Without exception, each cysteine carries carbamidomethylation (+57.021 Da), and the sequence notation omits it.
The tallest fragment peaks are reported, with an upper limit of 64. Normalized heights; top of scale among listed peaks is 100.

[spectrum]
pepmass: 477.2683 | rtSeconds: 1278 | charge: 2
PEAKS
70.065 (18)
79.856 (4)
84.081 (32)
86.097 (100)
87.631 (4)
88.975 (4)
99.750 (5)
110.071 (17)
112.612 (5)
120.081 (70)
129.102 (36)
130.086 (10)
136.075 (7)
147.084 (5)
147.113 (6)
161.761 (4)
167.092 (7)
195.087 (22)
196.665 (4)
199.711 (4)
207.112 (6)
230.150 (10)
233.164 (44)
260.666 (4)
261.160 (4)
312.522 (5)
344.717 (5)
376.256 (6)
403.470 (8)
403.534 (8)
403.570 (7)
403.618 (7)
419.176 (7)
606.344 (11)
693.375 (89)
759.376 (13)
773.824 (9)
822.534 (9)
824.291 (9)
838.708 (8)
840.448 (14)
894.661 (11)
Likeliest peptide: LFSTETKK
Certainty: very high
Modifications: none
Formula: C43H72N10O14
Backbone bonds with an ion: 5 of 7
Protein's organism: Schistosoma mansoni
Stretches of unproven order: T4-E5, T6-K7
Fragment matches: 84.081 is imm K-17; 86.097 is imm L/I; 120.081 is imm F; 129.102 is y1-18; 130.086 is y1-17; 147.113 is y1; 230.150 is int TK; 233.164 is a2; 261.160 is b2; 376.256 is y3; 419.176 is int STET; 606.344 is y5; 693.375 is y6; 840.448 is y7

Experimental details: Sample organism: Schistosoma mansoni. Conditions of this sample: material: esophageal fragment of adult worm; time: adult, 45 days after mouse infection. Cleaved with trypsin. Data were collected on Q Exactive HF.